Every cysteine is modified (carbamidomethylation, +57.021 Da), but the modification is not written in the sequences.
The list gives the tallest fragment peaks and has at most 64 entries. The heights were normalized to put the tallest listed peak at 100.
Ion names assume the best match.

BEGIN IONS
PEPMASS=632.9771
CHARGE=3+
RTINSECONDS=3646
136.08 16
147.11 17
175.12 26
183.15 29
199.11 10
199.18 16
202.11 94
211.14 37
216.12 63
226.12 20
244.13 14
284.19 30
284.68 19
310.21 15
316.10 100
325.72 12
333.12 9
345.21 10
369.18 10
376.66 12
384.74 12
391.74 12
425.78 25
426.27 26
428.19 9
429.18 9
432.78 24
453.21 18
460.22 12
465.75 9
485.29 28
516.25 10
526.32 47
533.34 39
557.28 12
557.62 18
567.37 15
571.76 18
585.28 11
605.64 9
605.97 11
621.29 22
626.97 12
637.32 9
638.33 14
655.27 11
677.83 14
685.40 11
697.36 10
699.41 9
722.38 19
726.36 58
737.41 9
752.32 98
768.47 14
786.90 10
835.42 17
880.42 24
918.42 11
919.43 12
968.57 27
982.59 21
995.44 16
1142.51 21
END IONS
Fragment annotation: y1 175.12, y3 453.21, y5 655.27, y6 752.32, y6^2 376.66, y7 880.42, y8 995.44, y9 1142.51, y9^2 571.76, y10^2 621.29, y11^2 677.83, y12^2 726.36, b3 333.12, b3-17 316.10, b4-18 428.19, b4-17 429.18, b6-18 638.33, b7-18 737.41, precursor-18^3 626.97, internal-PLV 310.21, imm Y 136.08
Possible identities:
- QGM(ox)LPLVFDKPSDYDR [0.99]
Mods: oxidation on M3
Formula: C84H129N21O27S
Share of listed intensity explained: 38%
Bond coverage: 11 of 15
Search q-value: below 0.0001
From protein: Aconitate hydratase (ACO, D7FQN5)
Protein positions: 707-722
Protein's organism: Ectocarpus siliculosus

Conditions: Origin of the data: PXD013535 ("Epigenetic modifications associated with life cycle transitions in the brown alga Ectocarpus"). The sample analysed here came from Ectocarpus siliculosus. Digestion enzyme: trypsin. The instrument in this experiment was Q Exactive HF-X; ions were fragmented by HCD.